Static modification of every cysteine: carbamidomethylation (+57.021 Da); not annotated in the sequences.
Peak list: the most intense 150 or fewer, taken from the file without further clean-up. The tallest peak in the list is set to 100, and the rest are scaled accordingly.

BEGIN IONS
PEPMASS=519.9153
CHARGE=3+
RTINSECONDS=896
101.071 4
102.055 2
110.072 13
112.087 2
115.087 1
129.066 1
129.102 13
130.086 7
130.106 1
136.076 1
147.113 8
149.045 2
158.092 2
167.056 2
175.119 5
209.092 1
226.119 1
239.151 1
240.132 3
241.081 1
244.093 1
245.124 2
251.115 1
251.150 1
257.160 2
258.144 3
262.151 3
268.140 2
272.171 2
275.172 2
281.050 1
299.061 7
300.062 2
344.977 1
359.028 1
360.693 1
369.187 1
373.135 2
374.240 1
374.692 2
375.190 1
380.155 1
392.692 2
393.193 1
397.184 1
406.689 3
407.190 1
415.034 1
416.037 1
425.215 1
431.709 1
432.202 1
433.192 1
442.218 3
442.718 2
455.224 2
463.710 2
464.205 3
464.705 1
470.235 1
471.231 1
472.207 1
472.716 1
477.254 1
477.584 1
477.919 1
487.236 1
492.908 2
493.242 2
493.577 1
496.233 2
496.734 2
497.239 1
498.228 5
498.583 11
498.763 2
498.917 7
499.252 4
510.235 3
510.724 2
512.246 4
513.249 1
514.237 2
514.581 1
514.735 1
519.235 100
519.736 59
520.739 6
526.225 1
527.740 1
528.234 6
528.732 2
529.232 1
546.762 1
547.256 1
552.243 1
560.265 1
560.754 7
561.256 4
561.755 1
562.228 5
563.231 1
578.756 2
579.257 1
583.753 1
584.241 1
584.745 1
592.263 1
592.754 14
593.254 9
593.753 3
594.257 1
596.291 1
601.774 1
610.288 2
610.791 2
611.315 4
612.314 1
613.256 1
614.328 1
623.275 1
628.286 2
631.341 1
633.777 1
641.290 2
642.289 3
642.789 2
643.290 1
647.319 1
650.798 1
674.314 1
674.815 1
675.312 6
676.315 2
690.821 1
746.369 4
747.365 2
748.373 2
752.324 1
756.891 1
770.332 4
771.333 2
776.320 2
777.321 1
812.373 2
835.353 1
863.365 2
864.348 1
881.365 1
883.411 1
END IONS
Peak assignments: b(9)++ 592.754, y(1)-H2O 129.102, immonium H 110.072, prec-CH4SO+++ 498.583, b(9)++ iso1 593.254, y(1) 147.113, prec-CH4SO+++ iso1 498.917, y(1)-NH3 130.086, b(8)++ 528.234, b(5) 675.312, b(4)-CH4SO 498.228, b(4) 562.228, immonium Q 101.071, y(6) 746.369, b(5)-CH4SO 611.315, prec-CH4SO+++ iso2 499.252, b(10)++ 642.289, y(2)-NH3 258.144, b(9)++ iso2 593.753, y(7)++ 442.218, b(7)++ 464.205, b(6)++ 406.689, b(10)++ iso1 642.789, y(2)-H2O 257.160, b(8)++ iso1 528.732, prec-NH3+++ 514.237, immonium E 102.055, int N[Deamidated]QE 373.135, b(5) iso1 676.315, y(2) 275.172, b(6)-CH4SO 748.373, immonium R-NH3 112.087, y(7)++ iso1 442.718, b(6) 812.373, y(8)++ 498.763, b(4) iso1 563.231, y(3) 374.240, a(5) 647.319, b(8)++ iso2 529.232, b(7)++ iso1 464.705, b(3)-CH4SO 369.187, b(9)-NH3++ iso1 584.745, b(9)-NH3++ 584.241, int N[Deamidated]QEV 472.207, b(3) 433.192, b(9)-H2O++ 583.753, b(5)-CH4SO iso1 612.314, y(5) 631.341, b(10)-NH3++ 633.777, b(10)++ iso2 643.290, y(1)-H2O iso1 130.106, b(6)++ iso1 407.190, b(9)++ iso3 594.257
Call: RM[Oxidation]EELHN[Deamidated]QEVQK
Chance of being right: 95%
Protein match: Non-POU domain-containing octamer-binding protein (Nono, Q99K48) | Organism: Mus musculus | Observed mass: 1556.724 Da

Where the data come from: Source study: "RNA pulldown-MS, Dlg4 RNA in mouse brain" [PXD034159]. The sample was prepared from Mus musculus. Sample conditions: material: brain lysate; extract: RNA pulldown eluate (biotin elution). Digestion: trypsin. Measurements were performed with Q Exactive HF as the instrument.